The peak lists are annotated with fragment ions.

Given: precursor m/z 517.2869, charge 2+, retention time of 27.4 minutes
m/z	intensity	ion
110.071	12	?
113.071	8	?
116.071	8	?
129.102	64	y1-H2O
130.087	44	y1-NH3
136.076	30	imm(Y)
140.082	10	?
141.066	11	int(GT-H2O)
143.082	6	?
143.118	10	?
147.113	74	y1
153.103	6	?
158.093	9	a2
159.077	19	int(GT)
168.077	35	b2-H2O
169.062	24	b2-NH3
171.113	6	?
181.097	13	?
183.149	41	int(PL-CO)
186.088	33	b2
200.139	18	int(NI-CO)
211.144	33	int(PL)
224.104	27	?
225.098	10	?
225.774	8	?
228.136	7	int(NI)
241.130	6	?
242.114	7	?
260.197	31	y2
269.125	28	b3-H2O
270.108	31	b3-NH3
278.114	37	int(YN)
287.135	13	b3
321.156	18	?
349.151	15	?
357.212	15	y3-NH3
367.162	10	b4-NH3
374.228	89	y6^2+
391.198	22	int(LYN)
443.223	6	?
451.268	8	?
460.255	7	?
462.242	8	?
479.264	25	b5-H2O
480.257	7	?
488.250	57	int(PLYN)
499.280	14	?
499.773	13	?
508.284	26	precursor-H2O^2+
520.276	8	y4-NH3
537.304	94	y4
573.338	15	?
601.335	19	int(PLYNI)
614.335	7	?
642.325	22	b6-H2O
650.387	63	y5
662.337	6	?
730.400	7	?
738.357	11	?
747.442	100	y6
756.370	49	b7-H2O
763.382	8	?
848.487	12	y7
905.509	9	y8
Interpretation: QGTPLYNIK
Match confidence: 0.99
Other candidates: none
Modified residues: none
Calculated mass: 1032.5604 Da
Mass error: -1.1 ppm
Explained intensity: 81%
Order taken from the database: Y6-N7

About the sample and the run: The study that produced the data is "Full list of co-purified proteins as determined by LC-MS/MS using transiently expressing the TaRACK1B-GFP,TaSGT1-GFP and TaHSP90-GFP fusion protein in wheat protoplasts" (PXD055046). Sampled organism(s): Triticum aestivum. GFP-tagged wheat proteins TaRACK1B, TaSGT1 and TaHSP90 were transiently expressed in wheat protoplasts and immunoprecipitated to identify their co-purifying interacting proteins by LC-MS/MS. Each run holds the pull-down of one bait protein. Digested with trypsin. Fragmentation technique: HCD.